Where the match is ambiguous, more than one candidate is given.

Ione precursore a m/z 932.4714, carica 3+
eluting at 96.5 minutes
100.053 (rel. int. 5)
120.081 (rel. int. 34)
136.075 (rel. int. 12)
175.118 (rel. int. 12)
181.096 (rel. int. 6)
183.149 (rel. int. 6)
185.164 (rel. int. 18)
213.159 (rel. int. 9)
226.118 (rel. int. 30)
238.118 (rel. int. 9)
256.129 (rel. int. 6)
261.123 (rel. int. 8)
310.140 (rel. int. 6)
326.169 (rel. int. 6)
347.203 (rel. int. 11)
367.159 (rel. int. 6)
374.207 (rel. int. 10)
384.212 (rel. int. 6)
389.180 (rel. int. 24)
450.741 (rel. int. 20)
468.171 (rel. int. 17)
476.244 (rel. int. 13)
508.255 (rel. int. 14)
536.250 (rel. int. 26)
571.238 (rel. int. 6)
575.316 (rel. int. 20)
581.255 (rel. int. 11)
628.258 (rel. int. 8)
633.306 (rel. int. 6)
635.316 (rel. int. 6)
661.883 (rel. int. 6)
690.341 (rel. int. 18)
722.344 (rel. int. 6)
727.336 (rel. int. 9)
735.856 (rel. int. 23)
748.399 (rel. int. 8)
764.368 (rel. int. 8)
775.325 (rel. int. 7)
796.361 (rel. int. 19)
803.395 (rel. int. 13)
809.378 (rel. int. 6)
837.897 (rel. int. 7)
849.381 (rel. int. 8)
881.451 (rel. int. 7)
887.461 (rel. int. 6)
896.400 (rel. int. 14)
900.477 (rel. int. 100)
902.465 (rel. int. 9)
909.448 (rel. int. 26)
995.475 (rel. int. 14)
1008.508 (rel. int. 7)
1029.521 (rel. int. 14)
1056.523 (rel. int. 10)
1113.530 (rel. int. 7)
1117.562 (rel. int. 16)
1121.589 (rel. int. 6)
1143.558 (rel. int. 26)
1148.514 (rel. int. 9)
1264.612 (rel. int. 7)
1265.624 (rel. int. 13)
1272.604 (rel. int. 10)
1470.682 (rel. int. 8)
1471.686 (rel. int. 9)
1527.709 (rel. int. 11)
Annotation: y1 +R (175.118), y3 +AT (347.203), y4 +E (476.244), y5 +V (575.316), y6 +D (690.341), y8 +PL (900.477), y8(2+) (450.741), y9 +E (1029.521), y10 +N (1143.558), y11 +E (1272.604), y13 +PT (1470.682), y13(2+) (735.856), y14 +G (1527.709), y14(2+) (764.368), y15(2+) +F (837.897), b2 +VI (213.159), b6 (748.399), b8 +PY (1008.508), b9 +I (1121.589), y13-17(2+) (727.336), a2 (185.164), int(PQ) (226.118), int(GPT-18) (238.118), int(GPT) (256.129), int(PY) (261.123), int(PLD) (326.169), int(PYI) (374.207), int(PQY) (389.180), int(PQYF) (536.250), int(PTENE) (571.238), int(PQYFP) (633.306), int(PQYFPY) (796.361), immonium F (120.081), immonium Y (136.075), y13 13C (1471.686)
Plausible peptides:
1. VIPQYFPYIFGPTENEPLDVEATR, very high
Calculated monoisotopic mass: 2794.3854 Da
Mass error: +2.5 ppm
Matched intensity: 67%
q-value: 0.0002
Protein match: 5-oxoprolinase (AXG93_4666s1210, A0A176W262)
Location: 412-435
Protein's organism: Marchantia polymorpha

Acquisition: The analysed material came from Marchantia polymorpha. Conditions of this sample: run type: fraction series; material: thallus with rhizoids; pooled conditions: Tak-1, Tak-2, Mpfer-1, Mpmri-1; extract: strong cation exchange fractionation; fraction: SCX fraction 5. The digesting enzyme was trypsin. Instrument: Q Exactive Plus (fragmentation by HCD).